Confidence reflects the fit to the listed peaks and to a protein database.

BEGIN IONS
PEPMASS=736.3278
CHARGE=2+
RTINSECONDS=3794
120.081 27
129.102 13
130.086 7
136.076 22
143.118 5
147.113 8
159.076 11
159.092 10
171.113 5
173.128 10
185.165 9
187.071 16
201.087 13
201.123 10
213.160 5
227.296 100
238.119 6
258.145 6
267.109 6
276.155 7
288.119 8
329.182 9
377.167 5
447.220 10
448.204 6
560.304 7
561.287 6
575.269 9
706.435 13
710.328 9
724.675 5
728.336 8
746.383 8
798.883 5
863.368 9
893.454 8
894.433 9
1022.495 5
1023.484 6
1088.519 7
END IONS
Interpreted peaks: 377.167 y4 | 201.123 b2 | 329.182 b3 | 201.087 y2-H2O | 173.128 a2 | 120.081 immonium F | 159.092 immonium W
Peptide call: SLQWM[+15.9949]AGGTFTGEA
How sure: possible, 50%
Alternatives: SLQW[+15.9949]MAGGTFTGEA (unlikely, 10%); something else (possible, 40%)
Localization is not certain.
Neutral mass: 1470.641 Da

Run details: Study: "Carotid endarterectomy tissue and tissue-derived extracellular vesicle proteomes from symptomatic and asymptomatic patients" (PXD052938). The biological material was derived from Homo sapiens. The peptides result from digestion with trypsin. Acquired on Orbitrap Exploris 480 with HCD.